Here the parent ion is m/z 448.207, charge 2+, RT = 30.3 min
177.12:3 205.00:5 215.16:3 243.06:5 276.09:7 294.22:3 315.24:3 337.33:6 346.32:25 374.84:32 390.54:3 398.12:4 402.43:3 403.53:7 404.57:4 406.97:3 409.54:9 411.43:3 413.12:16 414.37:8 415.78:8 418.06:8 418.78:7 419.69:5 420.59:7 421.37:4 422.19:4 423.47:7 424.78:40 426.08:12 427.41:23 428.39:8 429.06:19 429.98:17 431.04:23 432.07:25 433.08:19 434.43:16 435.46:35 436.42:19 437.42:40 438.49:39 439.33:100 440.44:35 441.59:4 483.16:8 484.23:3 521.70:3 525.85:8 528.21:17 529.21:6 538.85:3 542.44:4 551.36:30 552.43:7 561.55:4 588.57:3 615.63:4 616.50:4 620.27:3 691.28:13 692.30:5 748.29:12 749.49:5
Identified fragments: 177.12: a2 | 205.00: b2 | 276.09: y2 | 346.32: y5(2+) | 374.84: y6(2+) | 413.12: y3 | 439.33: p-18(2+) | 483.16: b4 | 528.21: y4 | 529.21: y4 13C | 620.27: b5 | 691.28: y5 | 692.30: y5 13C | 748.29: y6 | 749.49: y6 13C
Assignment: FGYDHTR
ID confidence: 95%
Competing matches: nothing close
Calculated mass: 894.3984 Da | Cleavages seen: 5 of 6 | Stretches of unproven order: T6-R7

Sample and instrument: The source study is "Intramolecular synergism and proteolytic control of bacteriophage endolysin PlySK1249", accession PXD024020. Species listed for the study: Streptococcus agalactiae FSL S3-026 and Streptococcus dysgalactiae subsp. equisimilis SK1249. For digestion, trypsin was used. MS2 resolution: low (0.5 m/z tolerance).